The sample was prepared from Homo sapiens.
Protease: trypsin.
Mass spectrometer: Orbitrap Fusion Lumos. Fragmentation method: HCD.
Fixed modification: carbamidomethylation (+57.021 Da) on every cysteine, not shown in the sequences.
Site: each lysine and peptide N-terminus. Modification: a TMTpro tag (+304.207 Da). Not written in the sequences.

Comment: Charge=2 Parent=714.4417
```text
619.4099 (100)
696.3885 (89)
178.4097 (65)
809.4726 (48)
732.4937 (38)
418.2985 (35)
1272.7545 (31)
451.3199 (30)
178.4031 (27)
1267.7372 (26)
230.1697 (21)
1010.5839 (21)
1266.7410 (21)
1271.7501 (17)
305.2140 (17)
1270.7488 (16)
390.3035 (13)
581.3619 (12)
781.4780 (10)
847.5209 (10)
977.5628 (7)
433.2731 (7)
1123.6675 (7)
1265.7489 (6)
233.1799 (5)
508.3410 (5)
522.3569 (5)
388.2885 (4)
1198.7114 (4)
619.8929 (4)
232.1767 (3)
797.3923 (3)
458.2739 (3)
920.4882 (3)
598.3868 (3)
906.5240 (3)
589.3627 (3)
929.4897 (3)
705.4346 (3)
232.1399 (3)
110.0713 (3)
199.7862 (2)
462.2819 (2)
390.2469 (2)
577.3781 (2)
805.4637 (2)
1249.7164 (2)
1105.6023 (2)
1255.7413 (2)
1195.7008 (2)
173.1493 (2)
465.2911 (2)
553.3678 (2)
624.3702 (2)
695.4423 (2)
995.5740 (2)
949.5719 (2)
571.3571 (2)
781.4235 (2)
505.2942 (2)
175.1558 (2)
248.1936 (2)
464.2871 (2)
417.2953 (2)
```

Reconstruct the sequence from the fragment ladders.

The precursor, m/z 714.4417 with charge state 2+, has neutral mass 1426.869 Da.

Take water plus a proton (19.018) as the start and read the y series from the C-terminus:
y1 451.3199: +432.3021 = K(+304.21)
y2 522.3569: +71.0370 = A
y3 619.4099: +97.0530 = P
y4 732.4937: +113.0838 = L/I
y5 847.5209: +115.0272 = D
y6 1010.5839: +163.0630 = Y
From the final y ion to the full peptide (MH+): 417.29 = L/I with the terminal +304.21

Starting from a proton (1.007), the b series reads from the N-terminus:
b1 418.2985: +417.2912 = L/I with the terminal +304.21
b2 581.3619: +163.0634 = Y
b3 696.3885: +115.0266 = D
b4 809.4726: +113.0841 = L/I
b5 906.5240: +97.0514 = P
b6 977.5628: +71.0388 = A
MH+ less water exceeds the last b ion by 432.30, corresponding to K(+304.21)

The peptide in the match is LYDLPAK, at 1426.868 Da by calculation. Caveat: nothing in these steps tells L from I.

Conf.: 0.99
Fragment ions: 451.32 is y1, 522.36 is y2, 619.41 is y3, 732.49 is y4, 847.52 is y5, 1010.58 is y6, 418.30 is b1, 581.36 is b2, 696.39 is b3, 809.47 is b4, 906.52 is b5, 977.56 is b6, 390.30 is a1, 553.37 is a2, 781.48 is a4, 949.57 is a6, 705.43 is parent-H2O^2+, 305.21 is tag ion